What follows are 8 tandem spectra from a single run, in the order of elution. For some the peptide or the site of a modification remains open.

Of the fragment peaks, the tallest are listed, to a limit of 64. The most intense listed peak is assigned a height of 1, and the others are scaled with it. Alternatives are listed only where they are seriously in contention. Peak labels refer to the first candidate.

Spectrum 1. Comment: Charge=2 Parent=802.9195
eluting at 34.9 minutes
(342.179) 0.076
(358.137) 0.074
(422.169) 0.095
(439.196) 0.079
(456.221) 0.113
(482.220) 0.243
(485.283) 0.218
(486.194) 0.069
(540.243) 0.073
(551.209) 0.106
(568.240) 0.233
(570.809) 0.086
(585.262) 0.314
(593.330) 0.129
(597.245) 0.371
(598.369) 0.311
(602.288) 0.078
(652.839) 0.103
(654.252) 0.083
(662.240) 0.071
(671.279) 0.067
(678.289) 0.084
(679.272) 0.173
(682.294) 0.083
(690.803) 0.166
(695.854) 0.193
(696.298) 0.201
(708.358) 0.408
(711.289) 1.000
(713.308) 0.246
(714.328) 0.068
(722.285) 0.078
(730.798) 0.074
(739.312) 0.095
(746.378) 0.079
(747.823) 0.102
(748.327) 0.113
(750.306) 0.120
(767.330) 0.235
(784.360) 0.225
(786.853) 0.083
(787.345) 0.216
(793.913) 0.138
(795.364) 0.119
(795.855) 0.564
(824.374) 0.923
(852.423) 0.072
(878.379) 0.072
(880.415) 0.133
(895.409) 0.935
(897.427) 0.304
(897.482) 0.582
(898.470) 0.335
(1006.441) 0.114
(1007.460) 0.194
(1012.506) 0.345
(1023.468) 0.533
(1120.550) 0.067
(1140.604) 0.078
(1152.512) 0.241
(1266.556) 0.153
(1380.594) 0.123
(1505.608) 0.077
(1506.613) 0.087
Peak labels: 485.283: y4, 598.369: y5 +I, 897.482: y8 +PSD, 1012.506: y9 +D, 1140.604: y10 +K, 570.809: y10++, 695.854: y12++ +SY, 746.378: y13++ +T, 593.330: b5, 708.358: b6 +D, 1120.550: b10, 793.913: precursor-H2O++
Suggested sequence: LTSYKDPSDIPNVR
Assignment confidence: firm
Theoretical neutral mass: 1603.8206 Da

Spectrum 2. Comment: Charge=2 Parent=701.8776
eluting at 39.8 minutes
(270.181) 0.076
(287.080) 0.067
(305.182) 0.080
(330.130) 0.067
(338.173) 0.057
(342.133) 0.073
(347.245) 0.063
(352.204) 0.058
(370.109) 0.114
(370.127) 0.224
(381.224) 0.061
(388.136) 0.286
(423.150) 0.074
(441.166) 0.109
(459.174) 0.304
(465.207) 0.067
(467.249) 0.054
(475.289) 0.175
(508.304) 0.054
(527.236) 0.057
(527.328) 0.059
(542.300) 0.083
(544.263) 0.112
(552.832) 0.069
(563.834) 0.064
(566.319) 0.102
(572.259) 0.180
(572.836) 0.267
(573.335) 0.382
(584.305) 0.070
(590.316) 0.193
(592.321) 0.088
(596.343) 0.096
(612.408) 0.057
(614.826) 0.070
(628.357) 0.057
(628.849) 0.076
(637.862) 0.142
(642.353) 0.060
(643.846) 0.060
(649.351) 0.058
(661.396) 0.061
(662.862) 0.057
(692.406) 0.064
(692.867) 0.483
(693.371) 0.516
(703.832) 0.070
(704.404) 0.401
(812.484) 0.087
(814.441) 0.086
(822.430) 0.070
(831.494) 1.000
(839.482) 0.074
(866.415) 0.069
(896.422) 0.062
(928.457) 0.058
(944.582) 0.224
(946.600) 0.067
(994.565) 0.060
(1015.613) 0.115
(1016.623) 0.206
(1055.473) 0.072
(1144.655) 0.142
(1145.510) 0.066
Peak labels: 305.182: y3 +SAK, 475.289: y5 +GL, 590.316: y6 +D, 352.204: y7++ +L, 831.494: y8 +K, 944.582: y9 +I, 1015.613: y10 +A, 1144.655: y11 +E, 572.836: y11++, 388.136: b3 +EEE, 459.174: b4 +A, 572.259: b5 +I, 928.457: b8 +KLD, 563.834: y11-H2O++, 628.357: y12-H2O++, 628.849: y12-NH3++, 370.127: b3-H2O, 441.166: b4-H2O, 584.305: b11-H2O++, 544.263: a5, 692.867: precursor-H2O++, 693.371: precursor-NH3++, 330.130: int(EEA)
Suggested sequence: EEEAIKLDGLSAK
Assignment confidence: firm
Theoretical neutral mass: 1401.7351 Da

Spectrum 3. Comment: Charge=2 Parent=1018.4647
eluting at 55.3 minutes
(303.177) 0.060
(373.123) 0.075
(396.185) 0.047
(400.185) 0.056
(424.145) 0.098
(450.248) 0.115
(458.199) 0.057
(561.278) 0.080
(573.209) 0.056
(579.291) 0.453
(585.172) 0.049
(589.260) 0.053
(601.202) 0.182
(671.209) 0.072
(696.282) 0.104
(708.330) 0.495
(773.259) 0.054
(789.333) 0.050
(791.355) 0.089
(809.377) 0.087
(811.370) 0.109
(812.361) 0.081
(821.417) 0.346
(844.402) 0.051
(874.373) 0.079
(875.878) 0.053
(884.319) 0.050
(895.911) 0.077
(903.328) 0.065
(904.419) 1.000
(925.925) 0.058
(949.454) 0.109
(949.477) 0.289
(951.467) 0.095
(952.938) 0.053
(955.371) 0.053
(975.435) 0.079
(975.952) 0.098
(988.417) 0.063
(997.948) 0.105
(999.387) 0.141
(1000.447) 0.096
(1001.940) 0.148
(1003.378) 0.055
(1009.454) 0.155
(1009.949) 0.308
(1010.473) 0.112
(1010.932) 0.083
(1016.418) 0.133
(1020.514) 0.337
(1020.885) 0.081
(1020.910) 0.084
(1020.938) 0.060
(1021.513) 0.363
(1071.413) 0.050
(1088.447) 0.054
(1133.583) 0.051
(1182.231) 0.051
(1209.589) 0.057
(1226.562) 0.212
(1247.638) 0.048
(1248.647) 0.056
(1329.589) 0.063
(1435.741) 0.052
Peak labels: 303.177: y2 +QR, 450.248: y3 +F, 579.291: y4 +E, 708.330: y5 +E, 821.417: y6 +L, 949.477: y7 +Q, 1020.514: y8 +A, 1133.583: y9 +L, 1247.638: y10 +N, 1435.741: y12 +ST, 904.419: y15++ +PDC(cam), 601.202: b5, 903.328: b8 +STN, 1016.418: b9 +L, 561.278: y4-H2O, 895.911: y15-NH3++, 952.938: y16-NH3++, 424.145: b4-NH3, 671.209: b6-NH3, 999.387: b9-NH3, 573.209: a5, 988.417: a9, 1009.454: precursor-H2O++, 1009.949: precursor-NH3++, 1248.647: y10 iso1
Suggested sequence: NNPDC(cam)STNLAQLEEFQR
Assignment confidence: firm
Theoretical neutral mass: 2034.9065 Da

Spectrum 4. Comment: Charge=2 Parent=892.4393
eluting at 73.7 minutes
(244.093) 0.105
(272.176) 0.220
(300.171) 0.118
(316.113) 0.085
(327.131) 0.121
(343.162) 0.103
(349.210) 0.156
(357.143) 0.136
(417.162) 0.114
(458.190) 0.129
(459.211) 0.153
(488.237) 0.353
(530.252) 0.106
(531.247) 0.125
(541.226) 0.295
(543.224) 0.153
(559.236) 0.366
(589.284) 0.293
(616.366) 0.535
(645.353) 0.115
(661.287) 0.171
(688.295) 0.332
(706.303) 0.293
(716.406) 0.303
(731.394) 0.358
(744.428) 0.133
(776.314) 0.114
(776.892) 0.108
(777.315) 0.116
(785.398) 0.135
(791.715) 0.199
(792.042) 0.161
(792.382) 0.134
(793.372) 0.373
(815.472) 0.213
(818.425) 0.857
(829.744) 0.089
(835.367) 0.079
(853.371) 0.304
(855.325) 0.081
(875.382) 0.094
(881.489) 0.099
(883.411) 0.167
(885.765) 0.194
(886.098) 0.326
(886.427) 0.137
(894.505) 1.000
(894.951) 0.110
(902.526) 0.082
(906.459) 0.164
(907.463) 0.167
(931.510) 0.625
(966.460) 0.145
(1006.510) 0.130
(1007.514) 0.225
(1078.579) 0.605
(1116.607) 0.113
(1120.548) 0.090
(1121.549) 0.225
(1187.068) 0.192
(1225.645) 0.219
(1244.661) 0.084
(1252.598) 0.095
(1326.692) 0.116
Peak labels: 349.210: y3 +TTK, 616.366: y6 +PAV, 731.394: y7 +D, 818.425: y8 +S, 931.510: y9 +L, 1078.579: y10 +F, 1225.645: y11 +F, 1326.692: y12 +T, 785.398: y14++ +QD, 343.162: b3 +DVQ, 458.190: b4 +D, 559.236: b5 +T, 706.303: b6 +F, 853.371: b7 +F, 966.460: b8 +L, 541.226: b5-H2O, 688.295: b6-H2O, 835.367: b7-H2O, 244.093: int(QD)
Suggested sequence: DVQDTFFLSDPAVTTK
Assignment confidence: firm
Theoretical neutral mass: 1782.8676 Da

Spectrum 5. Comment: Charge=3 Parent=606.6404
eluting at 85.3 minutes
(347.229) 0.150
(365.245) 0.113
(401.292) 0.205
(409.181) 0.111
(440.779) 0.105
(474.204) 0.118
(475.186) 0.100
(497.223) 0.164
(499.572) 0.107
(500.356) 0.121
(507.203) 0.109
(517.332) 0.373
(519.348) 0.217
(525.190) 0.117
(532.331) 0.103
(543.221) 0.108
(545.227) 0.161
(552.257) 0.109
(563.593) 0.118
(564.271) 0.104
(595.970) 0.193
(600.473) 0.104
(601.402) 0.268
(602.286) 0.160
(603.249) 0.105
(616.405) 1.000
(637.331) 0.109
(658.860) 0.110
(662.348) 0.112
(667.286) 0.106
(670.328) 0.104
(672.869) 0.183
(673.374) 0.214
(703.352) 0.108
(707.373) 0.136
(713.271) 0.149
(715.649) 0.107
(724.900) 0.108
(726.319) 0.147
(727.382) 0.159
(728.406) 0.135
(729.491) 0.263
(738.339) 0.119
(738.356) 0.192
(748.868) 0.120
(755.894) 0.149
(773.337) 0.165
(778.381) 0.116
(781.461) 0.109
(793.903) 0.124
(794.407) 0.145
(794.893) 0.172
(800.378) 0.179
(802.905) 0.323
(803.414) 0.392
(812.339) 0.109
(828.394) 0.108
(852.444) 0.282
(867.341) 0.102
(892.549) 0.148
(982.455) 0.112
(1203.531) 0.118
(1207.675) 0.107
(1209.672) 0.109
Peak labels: 347.229: y3 +VTK, 517.332: y5 +GL, 616.405: y6 +V, 729.491: y7 +L, 365.245: y7++, 892.549: y8 +Y, 1207.675: y10 +WE, 672.869: y11++ +H, 802.905: y13++ +EM, 852.444: y14++ +V, 474.204: b4, 545.227: b8++, 793.903: y13-H2O++, 794.407: y13-NH3++, 673.374: y11++ iso1, 803.414: y13++ iso1
Suggested sequence: NVEMHWEYLVGLVTK
Assignment confidence: good
Theoretical neutral mass: 1816.9182 Da

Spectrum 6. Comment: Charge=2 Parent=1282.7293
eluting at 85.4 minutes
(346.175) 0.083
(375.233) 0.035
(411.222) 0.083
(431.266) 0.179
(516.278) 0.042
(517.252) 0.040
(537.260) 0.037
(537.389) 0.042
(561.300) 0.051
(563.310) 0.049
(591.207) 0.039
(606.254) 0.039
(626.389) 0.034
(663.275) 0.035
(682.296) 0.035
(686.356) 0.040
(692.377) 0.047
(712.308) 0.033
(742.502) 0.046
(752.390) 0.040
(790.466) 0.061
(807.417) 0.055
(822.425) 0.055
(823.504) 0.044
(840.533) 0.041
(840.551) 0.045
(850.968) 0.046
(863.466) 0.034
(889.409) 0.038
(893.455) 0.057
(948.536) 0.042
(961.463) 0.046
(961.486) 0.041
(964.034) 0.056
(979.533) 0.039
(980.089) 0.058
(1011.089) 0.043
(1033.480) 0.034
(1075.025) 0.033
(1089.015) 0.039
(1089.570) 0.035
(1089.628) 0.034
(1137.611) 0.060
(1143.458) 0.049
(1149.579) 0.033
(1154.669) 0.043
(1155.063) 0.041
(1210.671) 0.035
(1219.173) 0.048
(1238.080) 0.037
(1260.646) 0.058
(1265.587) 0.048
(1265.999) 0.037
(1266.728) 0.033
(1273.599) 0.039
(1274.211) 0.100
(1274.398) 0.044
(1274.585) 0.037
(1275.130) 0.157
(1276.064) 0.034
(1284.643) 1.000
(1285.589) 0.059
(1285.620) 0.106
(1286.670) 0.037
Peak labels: 431.266: y4, 980.089: y18++, 606.254: b5, 961.463: b8 +LLE, 1089.570: b9 +K, 863.466: b15++, 626.389: y6-NH3, 1274.211: precursor-NH3++
Suggested sequence: QEFSNLLEKPQLQGIPVLVLGNK
Assignment confidence: tentative
Other candidates: SIALKIIDLEHQNVTVRASTISR (speculative)
The evidence is split between these peptides.

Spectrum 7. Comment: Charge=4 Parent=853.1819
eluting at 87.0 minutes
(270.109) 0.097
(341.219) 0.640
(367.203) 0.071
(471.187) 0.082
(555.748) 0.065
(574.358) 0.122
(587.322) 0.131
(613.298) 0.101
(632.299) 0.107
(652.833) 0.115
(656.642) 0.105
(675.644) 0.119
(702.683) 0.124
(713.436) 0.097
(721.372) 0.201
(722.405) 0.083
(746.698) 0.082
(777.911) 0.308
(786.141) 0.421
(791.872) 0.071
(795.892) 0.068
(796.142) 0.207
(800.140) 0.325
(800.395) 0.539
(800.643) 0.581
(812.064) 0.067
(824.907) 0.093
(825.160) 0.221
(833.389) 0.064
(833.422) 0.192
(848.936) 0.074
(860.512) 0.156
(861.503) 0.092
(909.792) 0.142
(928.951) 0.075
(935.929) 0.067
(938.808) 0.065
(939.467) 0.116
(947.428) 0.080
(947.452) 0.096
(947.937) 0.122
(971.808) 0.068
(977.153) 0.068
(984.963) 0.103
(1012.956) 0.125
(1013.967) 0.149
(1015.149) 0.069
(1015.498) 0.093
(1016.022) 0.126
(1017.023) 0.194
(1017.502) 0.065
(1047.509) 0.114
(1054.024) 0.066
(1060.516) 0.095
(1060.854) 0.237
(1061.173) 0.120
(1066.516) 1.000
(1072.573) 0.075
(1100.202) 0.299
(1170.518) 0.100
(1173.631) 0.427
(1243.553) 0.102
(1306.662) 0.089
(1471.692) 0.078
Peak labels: 341.219: y3 +PPK, 713.436: y6 +PFK, 860.512: y7 +F, 1173.631: y10 +PTD, 587.322: y10++, 652.833: y11++ +M, 721.372: y12++ +H, 777.911: y13++ +I, 1016.022: y17++, 1072.573: y18++ +I, 909.792: y23+++, 938.808: y24+++ +S, 1015.149: y26+++ +DN, 1047.509: y27+++ +P, 1066.516: y28+++ +G, 800.140: y28++++, 824.907: y29++++ +V, 702.683: b19+++, 1306.662: y22-H2O++, 848.936: precursor-NH3++++, 270.109: int(GPD), 800.395: y28++++ iso1, 800.643: y28++++ iso2, 825.160: y29++++ iso1
Suggested sequence: IVGPDNSPYADHIFTLDIHMPTDFPFKPPK
Assignment confidence: good
Theoretical neutral mass: 3408.6853 Da; Protein match: UBC core domain-containing protein (BJG266_LOCUS43703, A0A815INW5); Residues: 39-68

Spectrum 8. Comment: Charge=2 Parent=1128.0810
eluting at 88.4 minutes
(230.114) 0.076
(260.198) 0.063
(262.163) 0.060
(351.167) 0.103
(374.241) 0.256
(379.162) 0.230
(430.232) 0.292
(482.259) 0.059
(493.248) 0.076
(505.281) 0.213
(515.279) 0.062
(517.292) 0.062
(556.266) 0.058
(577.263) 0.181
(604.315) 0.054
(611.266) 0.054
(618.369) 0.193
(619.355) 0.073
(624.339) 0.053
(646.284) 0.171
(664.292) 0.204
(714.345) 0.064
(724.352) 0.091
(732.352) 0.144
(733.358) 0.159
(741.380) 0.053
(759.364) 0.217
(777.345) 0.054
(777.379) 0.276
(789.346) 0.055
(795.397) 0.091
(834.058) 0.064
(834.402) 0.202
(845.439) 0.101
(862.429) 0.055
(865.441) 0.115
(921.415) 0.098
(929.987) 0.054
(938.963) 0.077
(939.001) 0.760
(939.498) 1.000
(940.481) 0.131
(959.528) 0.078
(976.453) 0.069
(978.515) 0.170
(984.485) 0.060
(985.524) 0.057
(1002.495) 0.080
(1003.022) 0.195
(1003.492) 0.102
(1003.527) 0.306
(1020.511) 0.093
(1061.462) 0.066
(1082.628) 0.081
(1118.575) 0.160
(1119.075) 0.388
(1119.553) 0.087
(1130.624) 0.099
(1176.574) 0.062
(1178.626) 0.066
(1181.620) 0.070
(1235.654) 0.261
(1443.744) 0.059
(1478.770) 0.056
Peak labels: 260.198: y2 +LK, 374.241: y3 +N, 505.281: y4 +M, 618.369: y5 +I, 978.515: y8 +C(cam)SL, 1235.654: y11 +GTV, 1478.770: y14 +GSV, 939.001: y18++, 929.987: y18-H2O++, 939.498: y18++ iso1
Suggested sequence: SYKPTSLGSVGTVC(cam)SLIMNLK
Assignment confidence: good
Theoretical neutral mass: 2254.1701 Da; Protein match: Peptidase C45 hydrolase domain-containing protein (EDS130_LOCUS9369, A0A813Z2Z5); Residues: 306-326

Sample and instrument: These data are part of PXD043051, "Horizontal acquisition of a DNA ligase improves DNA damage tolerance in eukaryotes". Organism: Adineta vaga. Conditions of this sample: material: whole animal soluble protein extract. Digest: trypsin. Instrument | timsTOF Pro.